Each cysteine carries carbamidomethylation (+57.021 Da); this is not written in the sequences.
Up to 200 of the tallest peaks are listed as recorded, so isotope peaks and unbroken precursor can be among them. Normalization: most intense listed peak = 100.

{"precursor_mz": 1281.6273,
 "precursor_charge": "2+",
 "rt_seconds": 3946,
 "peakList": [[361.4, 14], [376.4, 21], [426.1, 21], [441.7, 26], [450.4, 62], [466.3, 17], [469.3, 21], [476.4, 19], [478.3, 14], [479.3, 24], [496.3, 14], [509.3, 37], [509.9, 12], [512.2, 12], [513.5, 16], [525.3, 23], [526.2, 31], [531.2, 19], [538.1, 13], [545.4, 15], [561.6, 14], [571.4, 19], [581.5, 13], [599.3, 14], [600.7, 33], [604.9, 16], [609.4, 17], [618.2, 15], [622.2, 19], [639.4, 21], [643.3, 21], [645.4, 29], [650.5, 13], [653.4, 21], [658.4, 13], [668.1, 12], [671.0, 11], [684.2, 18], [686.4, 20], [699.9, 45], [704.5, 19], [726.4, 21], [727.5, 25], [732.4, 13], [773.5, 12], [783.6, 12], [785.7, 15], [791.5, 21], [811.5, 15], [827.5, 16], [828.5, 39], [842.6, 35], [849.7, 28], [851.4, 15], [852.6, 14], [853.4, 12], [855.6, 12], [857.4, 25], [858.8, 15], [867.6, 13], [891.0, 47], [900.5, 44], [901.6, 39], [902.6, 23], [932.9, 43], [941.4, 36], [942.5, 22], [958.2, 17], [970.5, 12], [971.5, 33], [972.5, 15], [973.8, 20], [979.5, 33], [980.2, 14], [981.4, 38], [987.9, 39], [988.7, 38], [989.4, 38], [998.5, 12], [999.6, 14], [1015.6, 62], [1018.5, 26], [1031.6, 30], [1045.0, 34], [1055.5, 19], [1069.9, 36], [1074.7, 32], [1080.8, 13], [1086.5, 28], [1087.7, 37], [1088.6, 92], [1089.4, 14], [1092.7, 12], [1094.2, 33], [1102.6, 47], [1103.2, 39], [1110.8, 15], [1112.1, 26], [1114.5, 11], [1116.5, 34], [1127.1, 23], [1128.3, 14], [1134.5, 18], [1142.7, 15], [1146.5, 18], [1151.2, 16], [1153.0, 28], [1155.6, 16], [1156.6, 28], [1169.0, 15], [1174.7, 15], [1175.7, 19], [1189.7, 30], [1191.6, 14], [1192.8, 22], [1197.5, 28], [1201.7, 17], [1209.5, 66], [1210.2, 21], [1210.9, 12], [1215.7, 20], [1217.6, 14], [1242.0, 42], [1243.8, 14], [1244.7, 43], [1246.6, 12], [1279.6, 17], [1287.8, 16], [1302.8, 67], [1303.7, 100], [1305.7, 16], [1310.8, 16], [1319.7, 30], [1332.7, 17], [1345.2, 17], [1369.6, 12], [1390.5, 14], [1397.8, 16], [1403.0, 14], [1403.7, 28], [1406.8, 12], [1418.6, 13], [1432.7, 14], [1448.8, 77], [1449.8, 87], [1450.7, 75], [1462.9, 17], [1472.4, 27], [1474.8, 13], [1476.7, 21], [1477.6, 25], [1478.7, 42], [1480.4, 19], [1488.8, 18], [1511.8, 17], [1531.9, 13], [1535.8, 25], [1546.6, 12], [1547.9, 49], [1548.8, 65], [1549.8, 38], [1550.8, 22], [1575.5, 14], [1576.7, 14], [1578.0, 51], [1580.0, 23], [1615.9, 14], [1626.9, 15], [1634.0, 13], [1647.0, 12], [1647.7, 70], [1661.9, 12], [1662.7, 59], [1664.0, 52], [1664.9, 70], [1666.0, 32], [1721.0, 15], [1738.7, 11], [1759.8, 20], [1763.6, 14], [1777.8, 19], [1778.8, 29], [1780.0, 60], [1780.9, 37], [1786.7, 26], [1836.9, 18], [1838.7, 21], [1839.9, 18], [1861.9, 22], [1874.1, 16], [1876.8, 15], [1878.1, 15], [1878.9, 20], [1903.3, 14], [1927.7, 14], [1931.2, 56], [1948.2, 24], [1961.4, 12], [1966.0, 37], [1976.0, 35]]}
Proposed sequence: KVNAEGSVDDVFSQVCTHLDTLK (prob. 0.90)
PTMs: only the fixed ones
Elemental formula: C109H176N30O39S
Calculated mass: 2561.2432 Da
Precursor mass error: -1.2 ppm
Matched intensity: 12%
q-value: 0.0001
Residues whose order the peaks leave open: K1-G6, F12-Q14, V15-C16, H18-L19, T21-K23
Matched peaks: 1448.8 (y12), 1015.6 (b10), 1662.7 (y14), 1547.9 (y13), 900.5 (b9), 1086.5 (y9), 525.3 (b5-17), 726.4 (y6), 1476.7 (b14), 686.4 (b7), 1777.8 (y15), 571.4 (a6 or y5-18), 476.4 (y4), 1836.9 (b17), 827.5 (y7), 1876.8 (y16), 599.3 (b6), 361.4 (y3), 581.5 (b6-18), 658.4 (a7), 998.5 (b10-17), 1114.5 (b11)

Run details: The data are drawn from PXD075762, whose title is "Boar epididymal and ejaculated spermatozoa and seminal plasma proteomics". The material is from Sus scrofa domesticus. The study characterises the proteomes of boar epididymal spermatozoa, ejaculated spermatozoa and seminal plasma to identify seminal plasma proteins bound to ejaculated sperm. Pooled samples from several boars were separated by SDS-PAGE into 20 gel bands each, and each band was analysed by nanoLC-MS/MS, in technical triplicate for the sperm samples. Sample conditions: strain: Pietrain; material: epididymal spermatozoa; health: mature fertile; fraction: gel band 14; extract: SDS extraction, SDS-PAGE in-gel tryptic digest. Digestion enzyme: trypsin. Instrument: LTQ Orbitrap Velos, CID. Fragment masses are of low resolution, good to about 0.5 m/z.